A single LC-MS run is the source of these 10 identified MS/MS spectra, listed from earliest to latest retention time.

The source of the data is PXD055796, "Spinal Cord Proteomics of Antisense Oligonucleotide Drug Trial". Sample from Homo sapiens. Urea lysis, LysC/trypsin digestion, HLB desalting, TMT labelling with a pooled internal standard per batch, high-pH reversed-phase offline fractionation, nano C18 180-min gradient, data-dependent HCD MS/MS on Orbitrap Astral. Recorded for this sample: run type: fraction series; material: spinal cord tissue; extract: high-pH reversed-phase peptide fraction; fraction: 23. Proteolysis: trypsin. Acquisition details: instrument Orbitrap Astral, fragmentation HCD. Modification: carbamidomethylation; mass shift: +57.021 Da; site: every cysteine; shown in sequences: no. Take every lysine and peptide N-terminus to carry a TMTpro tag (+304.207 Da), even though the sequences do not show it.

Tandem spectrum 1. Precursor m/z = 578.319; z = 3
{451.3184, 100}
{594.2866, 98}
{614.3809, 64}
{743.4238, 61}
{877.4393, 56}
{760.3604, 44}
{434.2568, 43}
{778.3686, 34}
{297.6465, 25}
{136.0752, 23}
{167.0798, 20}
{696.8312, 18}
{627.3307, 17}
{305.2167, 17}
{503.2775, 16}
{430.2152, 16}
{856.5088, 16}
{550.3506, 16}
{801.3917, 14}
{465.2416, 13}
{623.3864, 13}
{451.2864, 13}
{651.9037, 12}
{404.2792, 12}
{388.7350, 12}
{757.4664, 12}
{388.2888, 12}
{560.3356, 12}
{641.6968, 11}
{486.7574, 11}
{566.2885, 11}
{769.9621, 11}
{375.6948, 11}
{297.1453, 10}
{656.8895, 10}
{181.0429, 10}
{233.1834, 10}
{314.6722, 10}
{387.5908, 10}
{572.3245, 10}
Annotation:
mz,ion
136.0752,imm(Y)
434.2568,b1
451.3184,y1
566.2885,a2
594.2866,b2
614.3809,y2
743.4238,y3
760.3604,b4-H2O
778.3686,b4
856.5088,y4
877.4393,b5
Proposed peptide: ECPSVLEYK
Estimated probability: 99%
PTMs: only the fixed ones
Theoretical neutral mass: 1731.9363 Da
Share of listed intensity explained: 59%
Organism: Homo sapiens

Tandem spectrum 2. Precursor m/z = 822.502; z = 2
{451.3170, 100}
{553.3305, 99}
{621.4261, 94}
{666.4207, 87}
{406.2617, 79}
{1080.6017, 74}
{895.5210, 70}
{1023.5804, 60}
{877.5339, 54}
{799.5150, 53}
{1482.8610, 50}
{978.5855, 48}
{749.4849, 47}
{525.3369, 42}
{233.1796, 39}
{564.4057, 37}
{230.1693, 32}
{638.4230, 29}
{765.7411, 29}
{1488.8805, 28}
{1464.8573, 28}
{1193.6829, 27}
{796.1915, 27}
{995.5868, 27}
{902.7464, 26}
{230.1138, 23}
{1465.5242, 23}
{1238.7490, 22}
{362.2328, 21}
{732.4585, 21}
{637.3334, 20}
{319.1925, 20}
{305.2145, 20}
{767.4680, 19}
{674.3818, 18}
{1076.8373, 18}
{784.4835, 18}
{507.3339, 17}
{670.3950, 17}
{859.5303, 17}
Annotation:
mz,ion
230.1138,int(TQ)
305.2145,cleaved tag
406.2617,b1
451.3170,y1
525.3369,a2
553.3305,b2
564.4057,y2
621.4261,y3
638.4230,a3
666.4207,b3
732.4585,y4-NH3
749.4849,y4
767.4680,b4
877.5339,y5
895.5210,b5
978.5855,y6
995.5868,a6
1023.5804,b6
1080.6017,b7
1193.6829,b8
1238.7490,y8
Proposed peptide: TFITQQGIK
Estimated probability: 99%
PTMs: only the fixed ones
Theoretical neutral mass: 1642.9903 Da
Share of listed intensity explained: 68%
Organism: Homo sapiens

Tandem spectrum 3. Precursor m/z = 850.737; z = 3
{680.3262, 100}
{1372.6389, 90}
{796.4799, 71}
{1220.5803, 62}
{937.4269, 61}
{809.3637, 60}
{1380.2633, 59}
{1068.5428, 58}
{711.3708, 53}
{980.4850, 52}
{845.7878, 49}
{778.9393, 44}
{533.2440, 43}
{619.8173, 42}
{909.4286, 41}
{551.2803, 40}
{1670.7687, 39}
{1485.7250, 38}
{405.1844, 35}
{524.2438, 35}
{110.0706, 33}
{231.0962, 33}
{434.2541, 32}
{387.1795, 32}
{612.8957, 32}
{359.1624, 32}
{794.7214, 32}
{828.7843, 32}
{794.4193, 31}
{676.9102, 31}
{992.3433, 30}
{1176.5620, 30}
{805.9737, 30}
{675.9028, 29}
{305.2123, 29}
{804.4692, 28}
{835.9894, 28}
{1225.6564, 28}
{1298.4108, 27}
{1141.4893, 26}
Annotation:
mz,ion
305.2123,cleaved tag
551.2803,b2
680.3262,b3
809.3637,b4
909.4286,a5
937.4269,b5
1372.6389,y11
1485.7250,y12
Proposed peptide: MDEEQQIYTEQGVEEYVR
Estimated probability: 90%
PTMs: only the fixed ones
Theoretical neutral mass: 2549.1916 Da
Share of listed intensity explained: 27%
Organism: Homo sapiens

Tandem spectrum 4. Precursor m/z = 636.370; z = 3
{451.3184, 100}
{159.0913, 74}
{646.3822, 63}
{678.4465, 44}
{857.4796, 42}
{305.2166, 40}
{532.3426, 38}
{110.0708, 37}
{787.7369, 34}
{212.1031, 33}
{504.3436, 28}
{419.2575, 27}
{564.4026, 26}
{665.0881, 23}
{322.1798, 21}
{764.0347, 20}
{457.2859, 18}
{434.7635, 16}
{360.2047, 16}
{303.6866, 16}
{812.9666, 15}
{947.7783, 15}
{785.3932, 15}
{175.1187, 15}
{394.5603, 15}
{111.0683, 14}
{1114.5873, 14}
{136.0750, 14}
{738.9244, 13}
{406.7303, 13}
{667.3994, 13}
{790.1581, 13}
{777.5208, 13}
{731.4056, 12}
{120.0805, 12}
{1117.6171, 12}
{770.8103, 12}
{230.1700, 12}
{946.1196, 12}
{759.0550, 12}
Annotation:
mz,ion
159.0913,imm(W)
212.1031,int(NP)
305.2166,cleaved tag
419.2575,b1
451.3184,y1
504.3436,a2
532.3426,b2
564.4026,y2
646.3822,b3
678.4465,y3
777.5208,y4
857.4796,b5
Proposed peptide: NINPNWSVNIK
Estimated probability: 99%
PTMs: only the fixed ones
Theoretical neutral mass: 1906.0922 Da
Share of listed intensity explained: 54%
Organism: Homo sapiens

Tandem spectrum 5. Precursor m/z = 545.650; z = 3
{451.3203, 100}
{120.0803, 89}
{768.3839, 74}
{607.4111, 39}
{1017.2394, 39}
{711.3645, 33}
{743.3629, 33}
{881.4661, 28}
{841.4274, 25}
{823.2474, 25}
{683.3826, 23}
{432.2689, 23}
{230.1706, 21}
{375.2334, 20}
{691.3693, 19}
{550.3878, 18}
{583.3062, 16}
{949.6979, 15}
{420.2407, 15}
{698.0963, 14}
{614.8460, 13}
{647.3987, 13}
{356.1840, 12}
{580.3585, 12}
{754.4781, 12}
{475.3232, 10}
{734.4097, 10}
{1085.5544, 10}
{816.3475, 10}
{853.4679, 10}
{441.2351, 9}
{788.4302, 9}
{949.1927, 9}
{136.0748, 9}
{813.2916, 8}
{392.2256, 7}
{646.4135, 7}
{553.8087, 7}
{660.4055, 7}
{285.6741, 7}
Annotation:
mz,ion
120.0803,imm(F)
136.0748,imm(Y)
420.2407,b1
451.3203,y1
550.3878,y2
583.3062,b2
607.4111,y3
711.3645,b3
754.4781,y4
768.3839,b4
853.4679,a5
881.4661,b5
1085.5544,b7
Proposed peptide: DYQGLFGVK
Estimated probability: 99%
PTMs: only the fixed ones
Theoretical neutral mass: 1633.9325 Da
Share of listed intensity explained: 53%
Organism: Homo sapiens

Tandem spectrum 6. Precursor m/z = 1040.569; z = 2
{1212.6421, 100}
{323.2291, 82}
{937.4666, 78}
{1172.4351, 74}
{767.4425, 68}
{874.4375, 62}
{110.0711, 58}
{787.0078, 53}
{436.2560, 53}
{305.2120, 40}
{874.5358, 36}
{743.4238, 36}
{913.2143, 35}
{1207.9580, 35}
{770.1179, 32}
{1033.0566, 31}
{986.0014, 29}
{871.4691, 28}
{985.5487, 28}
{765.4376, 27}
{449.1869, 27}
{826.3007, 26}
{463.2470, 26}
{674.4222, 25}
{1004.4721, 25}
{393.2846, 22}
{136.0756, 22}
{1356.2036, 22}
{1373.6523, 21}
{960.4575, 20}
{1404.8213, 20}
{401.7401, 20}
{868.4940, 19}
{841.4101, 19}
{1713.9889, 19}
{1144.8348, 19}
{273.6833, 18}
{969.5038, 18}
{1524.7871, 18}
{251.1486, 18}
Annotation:
mz,ion
136.0756,imm(Y)
305.2120,cleaved tag
436.2560,b1
743.4238,y3
767.4425,b4
868.4940,b5
1212.6421,y8
Proposed peptide: MLFATPPSSTYEK
Estimated probability: 90%
PTMs: only the fixed ones
Theoretical neutral mass: 2079.1208 Da
Share of listed intensity explained: 24%
Organism: Homo sapiens

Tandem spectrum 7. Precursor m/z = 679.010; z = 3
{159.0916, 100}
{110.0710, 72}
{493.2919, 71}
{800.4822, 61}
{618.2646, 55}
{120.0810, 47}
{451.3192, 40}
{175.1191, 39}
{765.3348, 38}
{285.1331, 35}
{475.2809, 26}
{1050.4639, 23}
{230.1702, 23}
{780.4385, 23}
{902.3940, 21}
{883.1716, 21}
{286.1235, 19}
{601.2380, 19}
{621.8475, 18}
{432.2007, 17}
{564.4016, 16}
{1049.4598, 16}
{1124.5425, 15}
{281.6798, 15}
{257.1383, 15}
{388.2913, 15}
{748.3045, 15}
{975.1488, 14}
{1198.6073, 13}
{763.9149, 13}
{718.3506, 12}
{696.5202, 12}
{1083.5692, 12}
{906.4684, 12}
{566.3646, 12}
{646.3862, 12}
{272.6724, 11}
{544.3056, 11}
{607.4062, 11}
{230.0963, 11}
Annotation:
mz,ion
110.0710,imm(H)
120.0810,imm(F)
159.0916,imm(W)
175.1191,y1
257.1383,int(FH-CO)
285.1331,int(FH)
432.2007,int(FHF)
475.2809,b2-H2O
493.2919,b2
601.2380,y5-NH3
618.2646,y5
748.3045,y6-NH3
765.3348,y6
800.4822,b5
902.3940,y7
1049.4598,y8
Proposed peptide: TSPPLWFHFPCADR
Estimated probability: 99%
PTMs: only the fixed ones
Theoretical neutral mass: 2034.0106 Da
Share of listed intensity explained: 63%
Organism: Homo sapiens

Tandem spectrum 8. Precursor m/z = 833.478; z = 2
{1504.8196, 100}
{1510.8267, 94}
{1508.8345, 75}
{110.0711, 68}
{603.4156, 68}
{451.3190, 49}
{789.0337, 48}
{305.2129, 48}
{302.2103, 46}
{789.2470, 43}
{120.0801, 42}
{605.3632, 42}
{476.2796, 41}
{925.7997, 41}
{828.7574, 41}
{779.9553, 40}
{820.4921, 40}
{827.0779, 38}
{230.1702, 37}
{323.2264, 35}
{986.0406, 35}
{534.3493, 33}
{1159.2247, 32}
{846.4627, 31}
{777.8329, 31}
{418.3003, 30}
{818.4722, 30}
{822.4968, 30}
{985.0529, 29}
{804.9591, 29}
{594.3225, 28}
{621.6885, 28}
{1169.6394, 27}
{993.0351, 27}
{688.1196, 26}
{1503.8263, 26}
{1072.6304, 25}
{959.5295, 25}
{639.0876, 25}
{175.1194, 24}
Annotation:
mz,ion
175.1194,y1
305.2129,cleaved tag
476.2796,y4
594.3225,b3
820.4921,b5
846.4627,y8
1072.6304,y10
Proposed peptide: TGMILLAGEITSR
Estimated probability: 90%
PTMs: only the fixed ones
Theoretical neutral mass: 1664.9456 Da
Share of listed intensity explained: 15%
Organism: Homo sapiens

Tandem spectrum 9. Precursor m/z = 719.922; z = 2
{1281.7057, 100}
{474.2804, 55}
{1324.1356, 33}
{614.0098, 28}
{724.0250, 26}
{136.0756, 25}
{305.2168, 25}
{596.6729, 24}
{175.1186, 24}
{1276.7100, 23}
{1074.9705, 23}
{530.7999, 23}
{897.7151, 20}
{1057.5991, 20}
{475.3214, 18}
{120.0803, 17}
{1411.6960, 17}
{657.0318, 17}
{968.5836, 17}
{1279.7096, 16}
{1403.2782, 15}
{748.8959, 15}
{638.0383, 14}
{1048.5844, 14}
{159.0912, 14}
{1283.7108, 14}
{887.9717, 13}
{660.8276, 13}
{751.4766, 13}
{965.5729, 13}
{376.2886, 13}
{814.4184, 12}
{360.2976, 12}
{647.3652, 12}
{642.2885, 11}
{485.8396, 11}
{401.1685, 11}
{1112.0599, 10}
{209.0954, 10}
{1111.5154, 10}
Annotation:
mz,ion
136.0756,imm(Y)
159.0912,imm(W)
175.1186,y1
305.2168,cleaved tag
376.2886,a1
474.2804,y3
475.3214,b2
751.4766,b4
965.5729,b6
Proposed peptide: VALYVDWIR
Estimated probability: 95%
PTMs: only the fixed ones
Theoretical neutral mass: 1437.8305 Da
Share of listed intensity explained: 25%
Organism: Homo sapiens

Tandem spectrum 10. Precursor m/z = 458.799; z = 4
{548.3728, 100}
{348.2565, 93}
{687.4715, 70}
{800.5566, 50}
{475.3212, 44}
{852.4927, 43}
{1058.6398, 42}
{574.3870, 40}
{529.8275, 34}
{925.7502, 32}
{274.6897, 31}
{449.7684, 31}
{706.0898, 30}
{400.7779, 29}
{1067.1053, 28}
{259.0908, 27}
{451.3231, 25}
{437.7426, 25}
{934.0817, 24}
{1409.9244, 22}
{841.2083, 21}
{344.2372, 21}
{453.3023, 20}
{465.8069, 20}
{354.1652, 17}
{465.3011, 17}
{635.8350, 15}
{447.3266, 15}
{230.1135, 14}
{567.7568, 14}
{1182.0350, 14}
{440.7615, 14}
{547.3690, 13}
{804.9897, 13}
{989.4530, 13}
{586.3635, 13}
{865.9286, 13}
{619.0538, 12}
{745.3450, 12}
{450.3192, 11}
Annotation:
mz,ion
274.6897,y2(2+)
447.3266,a2
451.3231,y1
475.3212,b2
548.3728,y2
574.3870,b3
687.4715,b4
800.5566,b5
1058.6398,b7
Proposed peptide: GIVLLEELLPK
Estimated probability: 99%
PTMs: only the fixed ones
Theoretical neutral mass: 1831.1680 Da
Share of listed intensity explained: 37%
Organism: Homo sapiens